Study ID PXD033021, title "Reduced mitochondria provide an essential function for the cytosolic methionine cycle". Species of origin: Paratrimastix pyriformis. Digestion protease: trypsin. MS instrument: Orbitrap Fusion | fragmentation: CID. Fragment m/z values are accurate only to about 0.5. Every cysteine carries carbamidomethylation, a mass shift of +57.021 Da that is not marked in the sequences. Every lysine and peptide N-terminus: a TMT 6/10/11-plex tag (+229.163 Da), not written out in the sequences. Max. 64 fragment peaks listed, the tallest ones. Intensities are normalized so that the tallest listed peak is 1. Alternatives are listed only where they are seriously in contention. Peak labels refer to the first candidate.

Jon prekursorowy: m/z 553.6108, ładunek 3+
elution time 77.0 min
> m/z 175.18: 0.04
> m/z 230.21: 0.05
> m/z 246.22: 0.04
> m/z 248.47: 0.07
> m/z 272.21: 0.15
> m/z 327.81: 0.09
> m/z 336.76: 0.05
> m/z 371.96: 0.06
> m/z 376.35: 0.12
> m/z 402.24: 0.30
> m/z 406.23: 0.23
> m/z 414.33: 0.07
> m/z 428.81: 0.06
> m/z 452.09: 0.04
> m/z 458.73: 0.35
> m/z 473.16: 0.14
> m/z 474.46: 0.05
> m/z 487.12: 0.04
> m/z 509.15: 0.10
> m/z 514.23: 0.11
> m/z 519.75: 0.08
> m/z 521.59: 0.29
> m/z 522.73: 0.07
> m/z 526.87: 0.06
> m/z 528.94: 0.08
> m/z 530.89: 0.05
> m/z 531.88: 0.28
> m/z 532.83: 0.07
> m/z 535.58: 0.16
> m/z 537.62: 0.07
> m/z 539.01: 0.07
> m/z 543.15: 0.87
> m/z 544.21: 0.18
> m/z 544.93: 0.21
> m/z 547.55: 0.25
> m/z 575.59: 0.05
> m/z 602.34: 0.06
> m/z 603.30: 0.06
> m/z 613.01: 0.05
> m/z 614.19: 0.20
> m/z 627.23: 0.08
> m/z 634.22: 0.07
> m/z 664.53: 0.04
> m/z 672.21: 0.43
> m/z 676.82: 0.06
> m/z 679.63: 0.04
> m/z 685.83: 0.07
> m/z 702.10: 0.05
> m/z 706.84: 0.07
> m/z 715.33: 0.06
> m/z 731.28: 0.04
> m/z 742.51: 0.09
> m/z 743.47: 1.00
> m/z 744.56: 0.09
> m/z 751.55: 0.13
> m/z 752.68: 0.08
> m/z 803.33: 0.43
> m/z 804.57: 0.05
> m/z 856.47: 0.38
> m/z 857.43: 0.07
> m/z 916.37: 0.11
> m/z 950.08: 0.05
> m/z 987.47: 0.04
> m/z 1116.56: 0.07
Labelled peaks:
ion	m/z
y1+	175.18
y2+	246.22
y4++ or b3++	272.21
y5++	336.76
y6++	402.24
y3+	406.23
b2+	414.33
b6++	428.81
y7++	458.73
y8-H2O++	514.23
y4+	543.15
y4+ isotope	544.21
precursor-H2O+++	547.55
b4+ or y10-H2O++	614.19
b9++	627.23
y5+	672.21
b5+	743.47
b5+ isotope	744.56
y6+	803.33
b6+	856.47
b6+ isotope	857.43
y7+	916.37
b7+	987.47
Best hit: ALEAEIMQ[+0.9840]HCAR
Match confidence: 0.90
PTMs: deamidation on Q8
Error: -0.8 ppm
Bonds covered: 8 of 11
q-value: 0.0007
Source protein: Acetyl-CoA synthetase (PAPYR_1269, A0ABQ8UX06)
Position in protein: 244-255
Neutral mass: 1657.811 Da
Order not shown by the fragments: A1-L2, E3-E5